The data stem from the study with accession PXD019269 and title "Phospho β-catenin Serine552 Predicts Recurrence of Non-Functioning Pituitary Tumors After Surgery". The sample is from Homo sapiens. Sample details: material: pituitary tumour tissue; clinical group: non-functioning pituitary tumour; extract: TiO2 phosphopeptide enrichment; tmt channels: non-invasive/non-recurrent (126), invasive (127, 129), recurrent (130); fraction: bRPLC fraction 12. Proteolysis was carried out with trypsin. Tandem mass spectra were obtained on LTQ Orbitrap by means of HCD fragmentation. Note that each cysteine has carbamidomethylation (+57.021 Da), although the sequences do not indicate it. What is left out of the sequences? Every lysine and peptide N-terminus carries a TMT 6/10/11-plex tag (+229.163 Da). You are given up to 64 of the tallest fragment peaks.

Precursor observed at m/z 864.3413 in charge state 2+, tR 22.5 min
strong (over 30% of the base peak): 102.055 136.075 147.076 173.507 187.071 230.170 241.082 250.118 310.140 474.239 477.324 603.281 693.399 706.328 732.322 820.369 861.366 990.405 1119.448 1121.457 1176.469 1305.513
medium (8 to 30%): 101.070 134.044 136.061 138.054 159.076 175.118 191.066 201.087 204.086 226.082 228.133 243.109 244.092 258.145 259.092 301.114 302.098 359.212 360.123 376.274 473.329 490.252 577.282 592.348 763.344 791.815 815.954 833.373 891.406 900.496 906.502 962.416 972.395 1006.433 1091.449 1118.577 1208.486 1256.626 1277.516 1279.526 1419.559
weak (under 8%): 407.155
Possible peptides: {"MESEGGADDSAEEGD": 0.99}
PTMs: only the fixed ones
Monoisotopic mass: 1726.6679 Da
Precursor mass error: +0.1 ppm
Cleavages seen: 12 of 14
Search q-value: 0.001
Organism: Homo sapiens
Precursor neutral mass: 1726.668 Da
Annotation:
102.055 → immonium E
134.044 → y1
191.066 → y2
230.170 → intact tag
302.098 → y3-H2O
490.252 → b2
577.282 → b3
706.328 → b4
763.344 → b5
820.369 → b6
891.406 → b7
1006.433 → b8
1121.457 → b9
1208.486 → b10
1279.526 → b11